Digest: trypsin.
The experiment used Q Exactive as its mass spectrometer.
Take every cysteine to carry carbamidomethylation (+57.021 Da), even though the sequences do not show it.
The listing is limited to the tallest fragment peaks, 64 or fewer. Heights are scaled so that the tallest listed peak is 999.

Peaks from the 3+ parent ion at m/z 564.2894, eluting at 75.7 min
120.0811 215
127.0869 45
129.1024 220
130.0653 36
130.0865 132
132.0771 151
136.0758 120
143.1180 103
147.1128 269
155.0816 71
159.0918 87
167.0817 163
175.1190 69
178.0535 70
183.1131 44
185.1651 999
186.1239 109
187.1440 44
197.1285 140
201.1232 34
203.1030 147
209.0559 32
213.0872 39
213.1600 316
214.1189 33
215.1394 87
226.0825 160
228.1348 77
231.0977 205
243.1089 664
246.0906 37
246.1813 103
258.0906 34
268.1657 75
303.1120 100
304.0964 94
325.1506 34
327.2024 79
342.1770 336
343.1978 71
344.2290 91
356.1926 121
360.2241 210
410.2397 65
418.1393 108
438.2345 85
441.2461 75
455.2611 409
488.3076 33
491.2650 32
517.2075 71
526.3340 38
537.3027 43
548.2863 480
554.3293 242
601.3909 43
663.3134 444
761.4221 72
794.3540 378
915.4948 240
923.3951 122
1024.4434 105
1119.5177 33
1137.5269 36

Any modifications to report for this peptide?
No reportable modification.

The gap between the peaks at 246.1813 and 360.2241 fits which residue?
Measured gap 114.0428 versus residue mass 114.0429: a match to asparagine (N).

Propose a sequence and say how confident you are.
VINQVLTEMDGMNVK
Est. probability: 0.99

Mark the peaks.
y1-H2O = 129.1024, y1-NH3 = 130.0865, y1 = 147.1128, a2 = 185.1651, int. NV-CO = 186.1239, int. LT-CO = 187.1440, int. LT-H2O = 197.1285, int. TE-CO = 203.1030, int. TE-H2O = 213.0872, b2 = 213.1600, int. NV = 214.1189, int. LT = 215.1394, int. IN = 228.1348, int. TE = 231.0977, int. NQ = 243.1089, int. MN = 246.0906, y2 = 246.1813, int. GMN = 303.1120, int. MDG = 304.0964, b3 = 327.2024, int. NQV = 342.1770, y3-NH3 = 343.1978, int. INQ = 356.1926, y3 = 360.2241, int. DGMN = 418.1393, b4-NH3 = 438.2345, b4 = 455.2611, y4 = 491.2650, a5 = 526.3340, b5-NH3 = 537.3027, y5 = 548.2863, b5 = 554.3293, y6 = 663.3134, y7 = 794.3540, y8 = 923.3951, y9 = 1024.4434, y10-H2O = 1119.5177, y10 = 1137.5269
Another precursor seems to contribute: VLGPCIDILK, 2+, precursor 564.33. Ions: y4 = 488.3076, y5 = 601.3909, y6 = 761.4221, y8 = 915.4948